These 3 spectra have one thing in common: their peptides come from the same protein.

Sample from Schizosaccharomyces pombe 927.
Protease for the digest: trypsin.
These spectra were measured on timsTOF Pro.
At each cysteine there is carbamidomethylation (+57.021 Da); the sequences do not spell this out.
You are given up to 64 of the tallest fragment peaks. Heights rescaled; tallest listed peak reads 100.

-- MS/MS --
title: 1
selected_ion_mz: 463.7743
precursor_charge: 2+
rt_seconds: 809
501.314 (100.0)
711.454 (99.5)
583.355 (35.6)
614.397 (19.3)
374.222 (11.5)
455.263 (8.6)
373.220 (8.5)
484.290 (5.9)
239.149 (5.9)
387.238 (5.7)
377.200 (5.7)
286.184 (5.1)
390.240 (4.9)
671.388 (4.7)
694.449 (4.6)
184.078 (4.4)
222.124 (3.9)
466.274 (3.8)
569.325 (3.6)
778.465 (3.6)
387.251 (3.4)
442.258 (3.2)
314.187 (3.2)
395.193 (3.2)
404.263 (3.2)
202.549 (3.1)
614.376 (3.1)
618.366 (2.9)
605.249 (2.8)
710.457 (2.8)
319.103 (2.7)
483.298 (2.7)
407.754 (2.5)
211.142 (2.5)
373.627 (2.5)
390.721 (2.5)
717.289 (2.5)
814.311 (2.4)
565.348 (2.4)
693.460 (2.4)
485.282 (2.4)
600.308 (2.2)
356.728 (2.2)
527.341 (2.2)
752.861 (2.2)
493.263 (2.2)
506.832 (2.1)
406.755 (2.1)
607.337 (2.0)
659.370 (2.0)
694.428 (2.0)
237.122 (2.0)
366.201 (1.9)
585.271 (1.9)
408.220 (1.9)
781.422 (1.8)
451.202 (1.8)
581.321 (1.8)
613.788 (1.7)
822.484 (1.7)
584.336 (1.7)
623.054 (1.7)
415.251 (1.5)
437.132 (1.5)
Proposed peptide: NTPIPTRK - confident, 99%
Interpreted peaks:
ion	m/z
y4	501.314
y6	711.454
y5	614.397
p-NH3(2+)	455.263
y4-NH3	484.290
y3-NH3	387.238
y2-NH3	286.184
y3	404.263
y4-H2O	483.298
internal PI	211.142
b7(2+)	390.721
internal PIPTR	565.348
y7(2+)	406.755
y6-NH3	694.428
b4-H2O	408.220

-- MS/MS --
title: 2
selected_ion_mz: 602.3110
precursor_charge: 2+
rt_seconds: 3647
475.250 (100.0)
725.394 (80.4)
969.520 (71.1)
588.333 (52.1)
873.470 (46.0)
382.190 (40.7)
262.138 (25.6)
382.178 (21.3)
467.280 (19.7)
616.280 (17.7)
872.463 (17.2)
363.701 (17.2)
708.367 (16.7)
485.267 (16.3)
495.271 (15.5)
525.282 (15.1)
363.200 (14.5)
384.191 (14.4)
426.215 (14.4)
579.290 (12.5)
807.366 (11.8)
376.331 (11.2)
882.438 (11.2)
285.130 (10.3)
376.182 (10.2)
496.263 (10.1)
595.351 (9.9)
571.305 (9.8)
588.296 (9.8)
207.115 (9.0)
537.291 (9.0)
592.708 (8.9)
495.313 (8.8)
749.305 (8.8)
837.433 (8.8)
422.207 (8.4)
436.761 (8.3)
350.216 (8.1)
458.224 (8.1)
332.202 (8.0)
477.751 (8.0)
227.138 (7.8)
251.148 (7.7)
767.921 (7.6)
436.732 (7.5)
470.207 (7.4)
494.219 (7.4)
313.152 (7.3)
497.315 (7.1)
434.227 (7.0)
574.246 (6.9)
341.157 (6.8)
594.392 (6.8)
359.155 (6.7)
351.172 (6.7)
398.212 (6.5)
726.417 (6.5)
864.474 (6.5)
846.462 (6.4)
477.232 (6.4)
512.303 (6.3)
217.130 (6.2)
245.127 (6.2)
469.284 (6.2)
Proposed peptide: SFPFHIVNDK - confident, 99%
Interpreted peaks:
ion	m/z
y4	475.250
y6	725.394
y8	969.520
y5	588.333
internal PFH	382.190
y2	262.138
b5	616.280
y7	872.463
y6-NH3	708.367
y8(2+)	485.267
internal PFHI	495.271
y6(2+)	363.200
y3	376.182
y5-NH3	571.305
a5	588.296
a2	207.115
internal HIV	350.216
y4-NH3	458.224
internal HI	251.148
y7(2+)	436.732
y3-NH3	359.155
internal FP	245.127

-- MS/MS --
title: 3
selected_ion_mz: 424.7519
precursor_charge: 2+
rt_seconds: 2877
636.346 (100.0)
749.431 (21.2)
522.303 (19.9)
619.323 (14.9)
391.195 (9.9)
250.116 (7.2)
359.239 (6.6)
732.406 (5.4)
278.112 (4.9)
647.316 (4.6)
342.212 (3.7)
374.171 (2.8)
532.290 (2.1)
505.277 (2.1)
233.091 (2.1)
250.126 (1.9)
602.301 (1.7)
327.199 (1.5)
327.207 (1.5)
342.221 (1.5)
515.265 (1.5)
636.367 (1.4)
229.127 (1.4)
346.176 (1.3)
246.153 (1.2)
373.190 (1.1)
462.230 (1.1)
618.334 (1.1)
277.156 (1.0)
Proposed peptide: VINYLAR - confident, 99%
Interpreted peaks:
ion	m/z
y5	636.346
y6	749.431
y4	522.303
y5-NH3	619.323
internal INY	391.195
internal NY-CO	250.116
y3	359.239
y6-NH3	732.406
internal NY	278.112
y3-NH3	342.212
y4-NH3	505.277
b3	327.199
y2-NH3	229.127
y2	246.153
internal NYLA	462.230
internal YL	277.156

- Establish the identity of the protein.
  Endoplasmic reticulum chaperone BiP (bip1, P36604).

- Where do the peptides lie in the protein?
  SFPFHIVNDK (120-129), VINYLAR (267-273), NTPIPTRK (444-451).

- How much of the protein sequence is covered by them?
  Coverage = 25/663 residues = 4%.